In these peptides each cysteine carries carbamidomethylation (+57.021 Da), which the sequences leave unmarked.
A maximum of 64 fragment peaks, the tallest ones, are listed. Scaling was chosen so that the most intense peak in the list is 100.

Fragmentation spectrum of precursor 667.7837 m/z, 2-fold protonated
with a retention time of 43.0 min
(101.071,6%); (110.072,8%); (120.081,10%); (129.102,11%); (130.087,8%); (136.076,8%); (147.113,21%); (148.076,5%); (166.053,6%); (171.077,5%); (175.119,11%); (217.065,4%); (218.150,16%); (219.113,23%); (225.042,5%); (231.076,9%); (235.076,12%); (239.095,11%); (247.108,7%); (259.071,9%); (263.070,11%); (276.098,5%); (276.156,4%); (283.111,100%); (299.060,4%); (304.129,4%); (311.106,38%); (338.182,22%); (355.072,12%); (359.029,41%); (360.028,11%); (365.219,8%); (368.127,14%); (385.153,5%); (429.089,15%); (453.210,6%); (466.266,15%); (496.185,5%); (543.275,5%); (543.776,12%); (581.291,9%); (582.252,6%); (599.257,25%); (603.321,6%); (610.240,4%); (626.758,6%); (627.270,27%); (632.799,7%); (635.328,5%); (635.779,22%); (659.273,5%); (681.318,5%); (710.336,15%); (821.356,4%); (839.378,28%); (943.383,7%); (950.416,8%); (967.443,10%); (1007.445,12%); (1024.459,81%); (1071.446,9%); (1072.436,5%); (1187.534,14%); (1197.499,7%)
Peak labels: y1 147.113; y2 218.150; y3 365.219; y4 466.266; y5 581.291; y6 710.336; y7 839.378; y8 967.443; y9 1024.459; y10 1187.534; b2 311.106; b3 368.127; b4 496.185; y1-H2O 129.102; y1-NH3 130.087; y8-NH3 950.416; b2-CH4SO 247.108; b3-CH4SO 304.129; a2 283.111; precursor-CH4SO^2+ 635.779; precursor-NH3^2+ 659.273; FA internal 219.113; imm Q 101.071; imm F 120.081; imm Y 136.076
Ranked matches:
* M[+15.9949]YGQEEDTFAK, probability 99%
Modifications: oxidation on M1
Calculated mass: 1333.5496 Da
Precursor error: +2.4 ppm
Matched intensity: 57%
Protein: Uncharacterized protein (WBGene00098950, A0A2A6C017)
Position in protein: 92-102
Protein's organism: Pristionchus pacificus
Observed mass: 1333.553 Da
Order not fixed by the main ion series: none

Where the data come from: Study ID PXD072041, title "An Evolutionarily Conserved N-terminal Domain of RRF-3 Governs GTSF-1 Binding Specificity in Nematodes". Organisms in this study: Caenorhabditis briggsae and Pristionchus pacificus. Experimental condition: material: whole animals (gravid adults); genotype: wild type; treatment: IgG control (rabbit IgG); time: adult; extract: immunoprecipitation. The peptides come from proteins digested with trypsin. Instrument used: Q Exactive Plus. Fragmentation used: HCD.